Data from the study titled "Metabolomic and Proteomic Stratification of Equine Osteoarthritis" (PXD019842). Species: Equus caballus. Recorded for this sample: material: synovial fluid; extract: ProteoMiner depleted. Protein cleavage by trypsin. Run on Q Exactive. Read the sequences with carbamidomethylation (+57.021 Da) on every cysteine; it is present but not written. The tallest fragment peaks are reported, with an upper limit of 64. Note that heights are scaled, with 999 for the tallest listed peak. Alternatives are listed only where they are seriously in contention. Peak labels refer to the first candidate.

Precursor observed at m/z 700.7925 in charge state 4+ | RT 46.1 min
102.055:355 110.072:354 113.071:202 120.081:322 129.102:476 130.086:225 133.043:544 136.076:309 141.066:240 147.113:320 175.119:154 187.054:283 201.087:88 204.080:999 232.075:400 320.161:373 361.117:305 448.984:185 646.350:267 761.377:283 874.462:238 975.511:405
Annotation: 147.113 y1 +K, 646.350 y5, 761.377 y6 +D, 874.462 y7 +L, 975.511 y8 +T, 232.075 b2 +CA, 361.117 b3 +E, 129.102 y1-H2O, 130.086 y1-NH3, 133.043 a1, 204.080 a2, 201.087 int. AE, 102.055 E immonium, 110.072 H immonium, 120.081 F immonium
Sequences that fit:
  CAEESCFM(ox)HQADDEVTLDDRLDK (0.90)
PTMs: oxidation on M8; Calculated mass: 2799.1422 Da; Precursor mass error: -0.5 ppm; Bonds covered: 7 of 22; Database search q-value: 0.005; Protein's organism: Equus caballus; Stretches of unproven order: C1-A2, E4-V15, D19-D22